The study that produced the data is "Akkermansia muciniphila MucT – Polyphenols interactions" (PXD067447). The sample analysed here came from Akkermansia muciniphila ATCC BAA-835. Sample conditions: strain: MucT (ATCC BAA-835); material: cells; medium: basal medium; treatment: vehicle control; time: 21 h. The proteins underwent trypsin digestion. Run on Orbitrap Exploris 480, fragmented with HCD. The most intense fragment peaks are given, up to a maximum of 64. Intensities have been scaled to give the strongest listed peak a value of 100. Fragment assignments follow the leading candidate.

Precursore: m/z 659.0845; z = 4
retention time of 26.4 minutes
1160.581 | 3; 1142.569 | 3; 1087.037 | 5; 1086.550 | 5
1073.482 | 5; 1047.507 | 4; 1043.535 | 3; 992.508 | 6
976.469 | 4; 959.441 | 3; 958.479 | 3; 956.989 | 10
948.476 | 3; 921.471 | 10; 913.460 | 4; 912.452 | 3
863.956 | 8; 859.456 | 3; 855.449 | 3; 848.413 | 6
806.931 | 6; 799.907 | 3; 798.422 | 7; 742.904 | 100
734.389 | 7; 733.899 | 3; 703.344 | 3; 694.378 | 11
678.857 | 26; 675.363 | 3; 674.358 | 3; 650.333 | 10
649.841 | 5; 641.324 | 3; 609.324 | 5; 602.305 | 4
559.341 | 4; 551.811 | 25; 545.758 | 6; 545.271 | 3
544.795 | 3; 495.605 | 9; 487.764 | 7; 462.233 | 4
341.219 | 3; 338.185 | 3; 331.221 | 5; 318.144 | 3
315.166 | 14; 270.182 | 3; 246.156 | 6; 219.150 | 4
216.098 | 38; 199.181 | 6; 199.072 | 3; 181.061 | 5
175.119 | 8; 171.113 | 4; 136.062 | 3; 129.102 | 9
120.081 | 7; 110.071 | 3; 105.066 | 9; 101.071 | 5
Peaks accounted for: 551.81: y9++, 609.32: y10++ +D, 694.38: y12++ +AV, 742.90: y13++ +P, 495.61: y13+++, 806.93: y14++ +Q, 863.96: y15++ +N, 921.47: y16++ +D, 956.99: y17++ +A, 992.51: y18++ +A, 1086.55: y20++ +ST, 216.10: b2 +SQ, 315.17: b3 +V, 462.23: b4 +F, 129.10: y1-H2O, 733.90: y13-H2O++, 734.39: y13-NH3++, 798.42: y14-NH3++, 855.45: y15-NH3++, 199.07: b2-NH3, 703.34: b7-H2O, 948.48: b18-H2O++, 171.11: int. AV, 101.07: Imm-Q, 120.08: Imm-F
Call: SQVFSTAADNQPAVDIRICQGERK
Estimated confidence: 0.99
Could also be: n/a
Modifications: none | Molecular formula: C110H181N35O38S | Calculated monoisotopic mass: 2632.3027 Da | Error: +2.3 ppm | Share of listed intensity explained: 62% | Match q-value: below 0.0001 | Neutral mass: 2632.309 Da | Residues the ladder does not order: S1-Q2, S5-T6, A13-V14, I16-K24